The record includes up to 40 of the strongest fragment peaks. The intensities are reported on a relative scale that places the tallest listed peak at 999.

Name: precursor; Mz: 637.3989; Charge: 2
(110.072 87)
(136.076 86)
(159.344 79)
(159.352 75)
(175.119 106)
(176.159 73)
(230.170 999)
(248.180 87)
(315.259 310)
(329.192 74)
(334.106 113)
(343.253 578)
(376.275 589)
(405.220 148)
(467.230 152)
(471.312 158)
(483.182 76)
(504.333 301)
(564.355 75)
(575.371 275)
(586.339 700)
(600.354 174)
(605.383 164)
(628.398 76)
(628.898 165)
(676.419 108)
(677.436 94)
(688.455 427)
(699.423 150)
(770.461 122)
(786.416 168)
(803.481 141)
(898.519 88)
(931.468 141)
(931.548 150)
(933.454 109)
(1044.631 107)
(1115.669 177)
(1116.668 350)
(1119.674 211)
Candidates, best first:
#1 [+229.1629]-LQDIAQK[+229.1629] (0.99)
Theoretical neutral mass: 1272.7807 Da | Mass error: +2.0 ppm | Share of listed intensity explained: 60% | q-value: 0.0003 | Protein's organism: Oceanidesulfovibrio marinus | Stretches of unproven order: none
Matched peaks: whole tag 230.170, b3 586.339, y1 376.275, b1 343.253, y4 688.455, a1 315.259, y2 504.333, y3 575.371, b2 471.312, b4 699.423, y6 931.548, y5 803.481, b5 770.461, b6 898.519

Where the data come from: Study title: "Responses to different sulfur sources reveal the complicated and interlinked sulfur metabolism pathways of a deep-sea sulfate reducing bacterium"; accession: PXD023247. Species of origin: Oceanidesulfovibrio marinus. Sample conditions: run type: fraction series; strain: CS1; material: cells. The peptides come from proteins digested with trypsin. Instrument: Q Exactive Plus, HCD.